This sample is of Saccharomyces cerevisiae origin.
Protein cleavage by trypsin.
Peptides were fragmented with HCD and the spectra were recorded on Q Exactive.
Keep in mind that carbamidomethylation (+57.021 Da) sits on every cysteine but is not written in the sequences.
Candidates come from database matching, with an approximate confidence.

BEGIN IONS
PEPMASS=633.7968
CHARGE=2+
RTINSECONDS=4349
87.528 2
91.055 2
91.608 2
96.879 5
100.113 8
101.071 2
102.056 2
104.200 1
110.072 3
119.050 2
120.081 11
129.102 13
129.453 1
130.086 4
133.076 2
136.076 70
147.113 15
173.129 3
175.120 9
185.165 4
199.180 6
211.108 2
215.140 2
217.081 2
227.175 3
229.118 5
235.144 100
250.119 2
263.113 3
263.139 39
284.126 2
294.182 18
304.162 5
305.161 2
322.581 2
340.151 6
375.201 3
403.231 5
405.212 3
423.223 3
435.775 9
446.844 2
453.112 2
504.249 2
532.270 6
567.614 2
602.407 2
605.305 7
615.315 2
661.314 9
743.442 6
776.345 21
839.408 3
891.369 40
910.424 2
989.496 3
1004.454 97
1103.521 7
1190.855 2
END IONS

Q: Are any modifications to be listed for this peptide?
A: No reportable modification.

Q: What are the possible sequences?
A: YVLDDEEVER - 99%

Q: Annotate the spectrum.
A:
102.056 imm(E)
136.076 imm(Y)
175.120 y1
229.118 internal-LD
235.144 a2
263.139 b2
304.162 y2
403.231 y3
532.270 y4
661.314 y5
776.345 y6
891.369 y7
1004.454 y8
1103.521 y9

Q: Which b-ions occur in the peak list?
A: b2.

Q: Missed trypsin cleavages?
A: No missed sites.

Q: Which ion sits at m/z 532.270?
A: m/z 532.270 = y4; the last 4 residues (EVER), charge 1+.